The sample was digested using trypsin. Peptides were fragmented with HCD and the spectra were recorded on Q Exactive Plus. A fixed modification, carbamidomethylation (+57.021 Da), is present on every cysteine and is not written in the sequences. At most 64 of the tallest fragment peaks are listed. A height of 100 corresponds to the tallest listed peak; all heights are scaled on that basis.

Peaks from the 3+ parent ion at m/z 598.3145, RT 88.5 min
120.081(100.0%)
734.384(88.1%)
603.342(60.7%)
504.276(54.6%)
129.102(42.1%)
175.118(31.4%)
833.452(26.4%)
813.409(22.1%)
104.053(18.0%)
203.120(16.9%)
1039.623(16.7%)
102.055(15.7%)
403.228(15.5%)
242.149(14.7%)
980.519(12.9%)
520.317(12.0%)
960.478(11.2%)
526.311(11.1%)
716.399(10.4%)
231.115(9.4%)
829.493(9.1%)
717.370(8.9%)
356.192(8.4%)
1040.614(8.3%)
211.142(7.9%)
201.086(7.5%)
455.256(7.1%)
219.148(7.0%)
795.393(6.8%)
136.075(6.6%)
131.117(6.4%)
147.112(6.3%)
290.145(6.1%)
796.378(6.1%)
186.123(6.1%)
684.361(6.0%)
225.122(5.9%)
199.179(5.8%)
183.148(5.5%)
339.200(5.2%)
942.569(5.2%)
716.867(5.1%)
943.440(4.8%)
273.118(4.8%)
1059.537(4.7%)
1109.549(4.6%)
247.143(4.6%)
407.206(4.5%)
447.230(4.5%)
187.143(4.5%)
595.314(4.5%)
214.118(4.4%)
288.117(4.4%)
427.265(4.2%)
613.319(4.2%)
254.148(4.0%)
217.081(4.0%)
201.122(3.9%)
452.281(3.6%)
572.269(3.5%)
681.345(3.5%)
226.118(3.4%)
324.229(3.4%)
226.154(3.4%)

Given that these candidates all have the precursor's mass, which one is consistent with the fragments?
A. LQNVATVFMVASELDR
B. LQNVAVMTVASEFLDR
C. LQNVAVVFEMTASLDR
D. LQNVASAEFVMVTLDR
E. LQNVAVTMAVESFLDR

D, which is LQNVASAEFVMVTLDR.

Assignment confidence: 99%
What each peak is: imm(E) at 102.055, imm(M) at 104.053, imm(F) at 120.081, y1 at 175.118, int(NV-CO) at 186.123, int(AE) at 201.086, int(VT) at 201.122, int(VM-CO) at 203.120, int(NV) at 214.118, int(FV-CO) at 219.148, b2-NH3 at 225.122, int(VM) at 231.115, b2 at 242.149, int(FV) at 247.143, y2-NH3 at 273.118, int(SAE) at 288.117, y2 at 290.145, b3 at 356.192, y3 at 403.228, a4 at 427.265, b4 at 455.256, y4 at 504.276, b6-H2O at 595.314, y5 at 603.342, b6 at 613.319, b7 at 684.361, y6 at 734.384, b8-H2O at 795.393, b8-NH3 at 796.378, b8 at 813.409, y7 at 833.452, b9-NH3 at 943.440, b9 at 960.478, y8 at 980.519, b10 at 1059.537, y9 at 1109.549